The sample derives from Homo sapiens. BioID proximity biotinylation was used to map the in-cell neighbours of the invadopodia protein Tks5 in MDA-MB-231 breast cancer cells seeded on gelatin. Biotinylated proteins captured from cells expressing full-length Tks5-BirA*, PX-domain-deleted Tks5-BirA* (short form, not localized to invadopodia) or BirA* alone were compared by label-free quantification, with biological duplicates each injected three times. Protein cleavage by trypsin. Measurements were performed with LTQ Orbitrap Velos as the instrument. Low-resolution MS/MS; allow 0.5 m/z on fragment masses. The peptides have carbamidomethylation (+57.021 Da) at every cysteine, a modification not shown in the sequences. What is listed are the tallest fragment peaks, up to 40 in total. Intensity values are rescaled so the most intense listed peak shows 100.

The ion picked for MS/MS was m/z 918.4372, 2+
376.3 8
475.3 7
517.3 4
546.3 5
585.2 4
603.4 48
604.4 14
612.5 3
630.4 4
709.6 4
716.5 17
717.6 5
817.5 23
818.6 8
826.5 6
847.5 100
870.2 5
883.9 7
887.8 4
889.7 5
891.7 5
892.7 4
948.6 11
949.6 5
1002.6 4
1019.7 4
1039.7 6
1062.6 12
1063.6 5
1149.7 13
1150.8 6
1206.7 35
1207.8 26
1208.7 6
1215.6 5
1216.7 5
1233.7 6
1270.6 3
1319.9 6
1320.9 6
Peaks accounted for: 376.3 -> y3, 475.3 -> y4, 546.3 -> y5, 603.4 -> y6, 716.5 -> y7, 817.5 -> y8, 948.6 -> y9, 1062.6 -> y10, 1149.7 -> y11, 1206.7 -> y12, 1319.9 -> y13, 517.3 -> b4, 630.4 -> b5, 1233.7 -> b11, 612.5 -> b5-H2O, 1002.6 -> b9-NH3, 1215.6 -> b11-H2O, 604.4 -> y6 13C, 717.6 -> y7 13C, 818.6 -> y8 13C, 949.6 -> y9 13C, 1063.6 -> y10 13C, 1150.8 -> y11 13C, 1207.8 -> y12 13C, 1320.9 -> y13 13C
Putative IDs: {"WTNDLGSNMTIGAVNSR": "secure"}
Modifications: none
Molecular formula: C76H122N24O27S
Theoretical neutral mass: 1834.8632 Da
Explained intensity: 63%
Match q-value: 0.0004
Measured neutral mass: 1834.860 Da
Stretches of unproven order: W1-D4, N15-R17